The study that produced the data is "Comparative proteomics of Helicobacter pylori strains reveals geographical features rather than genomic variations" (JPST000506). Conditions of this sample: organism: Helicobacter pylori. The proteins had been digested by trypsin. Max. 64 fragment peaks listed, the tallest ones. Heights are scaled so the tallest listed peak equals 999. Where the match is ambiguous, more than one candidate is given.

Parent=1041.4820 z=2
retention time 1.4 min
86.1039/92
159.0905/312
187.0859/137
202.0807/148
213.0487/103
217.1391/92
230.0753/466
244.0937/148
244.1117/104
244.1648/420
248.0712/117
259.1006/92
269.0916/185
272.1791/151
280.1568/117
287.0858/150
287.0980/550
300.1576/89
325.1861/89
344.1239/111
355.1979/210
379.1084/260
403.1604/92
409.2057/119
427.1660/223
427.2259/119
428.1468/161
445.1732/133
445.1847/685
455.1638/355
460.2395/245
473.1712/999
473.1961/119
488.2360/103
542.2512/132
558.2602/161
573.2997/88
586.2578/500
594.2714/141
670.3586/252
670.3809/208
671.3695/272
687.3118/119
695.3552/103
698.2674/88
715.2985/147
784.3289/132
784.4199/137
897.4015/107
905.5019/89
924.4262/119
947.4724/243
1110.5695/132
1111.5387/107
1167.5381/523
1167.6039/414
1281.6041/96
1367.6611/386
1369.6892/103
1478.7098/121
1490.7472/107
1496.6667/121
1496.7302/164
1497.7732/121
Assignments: y2 +PK = 244.1648, y4 +SE = 460.2395, y6 +PL = 670.3809, y7 +N = 784.4199, y8 +Y = 947.4724, y12 = 1367.6611, y13 +E = 1496.7302, b2 +(cam)-DG = 230.0753, b3 +G = 287.0980, b4 +W = 473.1712, b5 +I = 586.2578, b6 +E = 715.2985, y3-H2O = 355.1979, y13-H2O = 1478.7098, b3-H2O = 269.0916, b4-H2O = 455.1638, b7-H2O = 784.3289, b8-H2O = 897.4015, a2 = 202.0807, a3 = 259.1006, a5 = 558.2602, int(NPL) = 325.1861, imm W = 159.0905
Proposed peptide: (cam)-DGGWIESIGYYNPLSEPK
Chance of being right: 0.70
Could also be: none found
Observed mass: 2080.949 Da